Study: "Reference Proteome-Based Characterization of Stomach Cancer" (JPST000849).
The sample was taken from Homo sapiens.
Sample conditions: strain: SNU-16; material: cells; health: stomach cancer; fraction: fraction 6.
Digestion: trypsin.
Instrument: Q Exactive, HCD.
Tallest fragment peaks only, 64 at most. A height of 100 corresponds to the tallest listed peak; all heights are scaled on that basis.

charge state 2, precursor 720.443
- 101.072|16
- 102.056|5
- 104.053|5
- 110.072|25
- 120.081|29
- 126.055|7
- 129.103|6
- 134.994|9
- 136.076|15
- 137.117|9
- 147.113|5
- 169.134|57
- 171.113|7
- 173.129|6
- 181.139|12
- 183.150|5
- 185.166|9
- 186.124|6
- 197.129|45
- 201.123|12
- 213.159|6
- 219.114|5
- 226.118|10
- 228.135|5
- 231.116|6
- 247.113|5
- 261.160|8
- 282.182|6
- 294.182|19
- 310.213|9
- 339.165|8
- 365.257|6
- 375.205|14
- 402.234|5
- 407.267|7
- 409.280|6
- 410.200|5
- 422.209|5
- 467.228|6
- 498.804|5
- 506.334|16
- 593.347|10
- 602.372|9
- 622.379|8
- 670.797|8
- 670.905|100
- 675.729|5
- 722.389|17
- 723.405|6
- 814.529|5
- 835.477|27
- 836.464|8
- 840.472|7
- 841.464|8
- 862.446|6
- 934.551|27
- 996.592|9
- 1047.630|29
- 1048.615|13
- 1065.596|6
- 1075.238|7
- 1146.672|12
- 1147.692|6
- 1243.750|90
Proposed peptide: VPPVIVLENQGLR(+6)
ID confidence: 99%
Also possible: nothing close
Theoretical neutral mass: 1438.8603 Da
Cleavages seen: 9 of 12
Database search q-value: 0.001
Source protein: ER membrane protein complex subunit 9 (EMC9, Q9Y3B6)
Location: 127-139
Species: Homo sapiens
Residues the ladder does not order: N9-L12
Marked peaks: 101.07 is immonium Q, 102.06 is immonium E, 169.13 is a_2, 171.11 is internal GL, 181.14 is y_1, 185.17 is internal VI-CO, 197.13 is b_2, 213.16 is internal VI, 294.18 is b_3, 310.21 is internal PVI, 407.27 is internal PPVI, 409.28 is internal PVIV, 506.33 is b_5, 593.35 is y_5, 622.38 is y_11 2+, 670.91 is y_12 2+, 722.39 is y_6, 835.48 is y_7, 934.55 is y_8, 1047.63 is y_9, 1243.75 is y_11